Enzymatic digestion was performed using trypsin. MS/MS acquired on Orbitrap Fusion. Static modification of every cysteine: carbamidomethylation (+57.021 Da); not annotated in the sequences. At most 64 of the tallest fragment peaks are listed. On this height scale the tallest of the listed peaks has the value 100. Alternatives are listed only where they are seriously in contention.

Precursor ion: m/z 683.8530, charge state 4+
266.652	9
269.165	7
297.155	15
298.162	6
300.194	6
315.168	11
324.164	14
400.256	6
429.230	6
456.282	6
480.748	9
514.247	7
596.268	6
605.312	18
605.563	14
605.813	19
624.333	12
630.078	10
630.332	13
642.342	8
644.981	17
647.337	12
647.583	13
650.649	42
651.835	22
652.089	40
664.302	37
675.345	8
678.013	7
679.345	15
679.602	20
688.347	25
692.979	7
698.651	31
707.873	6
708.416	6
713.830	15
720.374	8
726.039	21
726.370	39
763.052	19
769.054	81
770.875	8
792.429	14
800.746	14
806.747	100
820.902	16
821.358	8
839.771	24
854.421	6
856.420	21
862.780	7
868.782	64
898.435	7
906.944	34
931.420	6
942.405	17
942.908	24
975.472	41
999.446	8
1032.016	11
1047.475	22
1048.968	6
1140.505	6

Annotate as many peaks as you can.
y4 2+	266.652
b4-H2O	297.155
b4	315.168
y5 2+	324.164
y8 2+	480.748
y22 4+	630.078
y22 4+ 13C	630.332
y17 3+	650.649
y23 4+	651.835
y23 4+ 13C	652.089
y11 2+	664.302
precursor-H2O 4+	679.345
precursor-NH3 4+	679.602
y18 3+	688.347
y12 2+	713.830
y19 3+	726.039
y19 3+ 13C	726.370
y20 3+	769.054
y21 3+	806.747
y14 2+	820.902
y22 3+	839.771
y15 2+	856.420
y23 3+	868.782
y16-NH3 2+	898.435
y16 2+	906.944
y17 2+	975.472
y18 2+	1032.016

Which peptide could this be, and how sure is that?
1. GASVIELIHTATLVHDDVVDDSNRR [0.99]